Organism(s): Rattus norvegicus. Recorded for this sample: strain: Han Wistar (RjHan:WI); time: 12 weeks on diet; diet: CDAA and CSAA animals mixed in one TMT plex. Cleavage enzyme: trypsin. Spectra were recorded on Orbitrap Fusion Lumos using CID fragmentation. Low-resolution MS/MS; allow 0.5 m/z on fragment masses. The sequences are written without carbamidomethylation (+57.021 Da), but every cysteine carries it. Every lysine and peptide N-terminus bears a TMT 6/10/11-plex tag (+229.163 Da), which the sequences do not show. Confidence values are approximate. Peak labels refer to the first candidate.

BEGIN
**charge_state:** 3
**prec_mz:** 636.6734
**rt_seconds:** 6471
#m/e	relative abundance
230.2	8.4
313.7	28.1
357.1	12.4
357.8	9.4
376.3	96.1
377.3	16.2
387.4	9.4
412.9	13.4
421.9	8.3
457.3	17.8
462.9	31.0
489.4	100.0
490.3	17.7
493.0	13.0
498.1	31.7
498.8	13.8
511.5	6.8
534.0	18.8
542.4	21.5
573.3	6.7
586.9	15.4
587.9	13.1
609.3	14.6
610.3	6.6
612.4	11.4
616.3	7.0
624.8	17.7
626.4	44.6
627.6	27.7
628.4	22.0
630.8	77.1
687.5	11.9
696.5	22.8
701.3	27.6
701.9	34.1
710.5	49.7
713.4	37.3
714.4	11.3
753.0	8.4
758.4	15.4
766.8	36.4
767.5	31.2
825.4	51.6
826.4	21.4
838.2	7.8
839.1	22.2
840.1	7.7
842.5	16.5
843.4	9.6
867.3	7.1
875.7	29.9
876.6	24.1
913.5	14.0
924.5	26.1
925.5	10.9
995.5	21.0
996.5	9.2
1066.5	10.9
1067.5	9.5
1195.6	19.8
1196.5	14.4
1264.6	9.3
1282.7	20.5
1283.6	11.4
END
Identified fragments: 489.4 (y2) | 376.3 (y1) | 630.8 (prec-H2O+++) | 825.4 (b5) | 710.5 (b11++) | 626.4 (y3) | 713.4 (y4) | 766.8 (b12++) | 498.1 (b7++) | 462.9 (b6++) | 313.7 (y3++) | 924.5 (b6) | 542.4 (y8++) | 826.4 (b5 isotope) | 995.5 (b7) | 1282.7 (b10 or y10-NH3) | 1195.6 (b9) | 534.0 (b8++ or y8-NH3++) | 457.3 (y6++) | 490.3 (y2 isotope) | 842.5 (y5) | 377.3 (y1 isotope) | 758.4 (y12++) | 609.3 (b3) | 1196.5 (b9 isotope) | 913.5 (y6) | 493.0 (y7++) | 714.4 (y4 isotope) | 1066.5 (b8) | 925.5 (b6 isotope) | 843.4 (y5 isotope) | 1264.6 (b10-H2O) | 996.5 (b7 isotope) | 421.9 (y5++) | 610.3 (b3 isotope)
Candidate: YSESEVAAESHLK, 0.99
Formula: C78[13C]8H136N18[15N]2O28 | Precursor error: -3.1 ppm | Share of listed intensity explained: 68% | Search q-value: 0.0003 | Protein match: Protein disulfide-isomerase A5 (Pdia5, Q5I0H9) | Protein positions: 51-63 | Neutral mass: 1906.998 Da | Order not shown by the fragments: S2-E3, S4-E5